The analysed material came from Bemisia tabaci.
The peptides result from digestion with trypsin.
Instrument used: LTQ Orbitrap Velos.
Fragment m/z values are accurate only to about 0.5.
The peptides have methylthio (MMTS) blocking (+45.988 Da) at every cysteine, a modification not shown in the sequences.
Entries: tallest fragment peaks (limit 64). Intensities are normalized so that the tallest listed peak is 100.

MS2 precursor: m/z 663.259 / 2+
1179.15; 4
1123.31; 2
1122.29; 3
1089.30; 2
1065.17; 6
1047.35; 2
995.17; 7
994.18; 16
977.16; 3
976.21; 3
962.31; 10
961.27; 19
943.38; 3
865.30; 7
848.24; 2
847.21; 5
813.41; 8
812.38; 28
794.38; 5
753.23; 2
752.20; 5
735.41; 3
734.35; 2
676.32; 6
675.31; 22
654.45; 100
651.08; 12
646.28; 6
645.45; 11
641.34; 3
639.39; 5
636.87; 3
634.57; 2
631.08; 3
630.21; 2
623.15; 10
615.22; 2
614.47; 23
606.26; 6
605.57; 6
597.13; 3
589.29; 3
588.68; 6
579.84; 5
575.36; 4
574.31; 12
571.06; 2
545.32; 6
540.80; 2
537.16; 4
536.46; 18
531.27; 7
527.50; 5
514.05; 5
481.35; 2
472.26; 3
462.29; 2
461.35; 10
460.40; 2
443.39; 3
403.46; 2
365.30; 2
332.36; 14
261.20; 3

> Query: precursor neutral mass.
In daltons, 1324.503, from (m/z − 1.00728) × 2.

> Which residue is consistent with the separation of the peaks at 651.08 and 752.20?
The gap comes to 101.12. The residue that fits is threonine (T), residue mass 101.05.

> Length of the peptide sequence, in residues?
It has 12 residues.

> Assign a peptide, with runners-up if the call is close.
CSQCHTIEAGGK
Confidence: 99%

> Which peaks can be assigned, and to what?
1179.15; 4 [?]
1123.31; 2 [b10 isotope]
1122.29; 3 [b10]
1089.30; 2 [?]
1065.17; 6 [b9]
1047.35; 2 [b9-H2O]
995.17; 7 [b8 isotope]
994.18; 16 [b8]
977.16; 3 [?]
976.21; 3 [b8-H2O]
962.31; 10 [y9 isotope]
961.27; 19 [y9]
943.38; 3 [y9-H2O]
865.30; 7 [b7]
848.24; 2 [?]
847.21; 5 [b7-H2O]
813.41; 8 [y8 isotope]
812.38; 28 [y8]
794.38; 5 [y8-H2O]
753.23; 2 [b6 isotope]
752.20; 5 [b6]
735.41; 3 [?]
734.35; 2 [?]
676.32; 6 [y7 isotope]
675.31; 22 [y7]
654.45; 100 [precursor-H2O(2+)]
651.08; 12 [b5]
646.28; 6 [?]
645.45; 11 [?]
641.34; 3 [?]
639.39; 5 [?]
636.87; 3 [?]
634.57; 2 [?]
631.08; 3 [?]
630.21; 2 [?]
623.15; 10 [a5]
615.22; 2 [?]
614.47; 23 [?]
606.26; 6 [?]
605.57; 6 [?]
597.13; 3 [?]
589.29; 3 [?]
588.68; 6 [?]
579.84; 5 [?]
575.36; 4 [y6 isotope]
574.31; 12 [y6]
571.06; 2 [?]
545.32; 6 [y10(2+)]
540.80; 2 [?]
537.16; 4 [?]
536.46; 18 [y10-H2O(2+)]
531.27; 7 [?]
527.50; 5 [?]
514.05; 5 [b4]
481.35; 2 [y9(2+)]
472.26; 3 [?]
462.29; 2 [y5 isotope]
461.35; 10 [y5]
460.40; 2 [?]
443.39; 3 [?]
403.46; 2 [?]
365.30; 2 [?]
332.36; 14 [y4]
261.20; 3 [y3]

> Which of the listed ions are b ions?
b4, b5, b6, b7, b8, b9 and b10.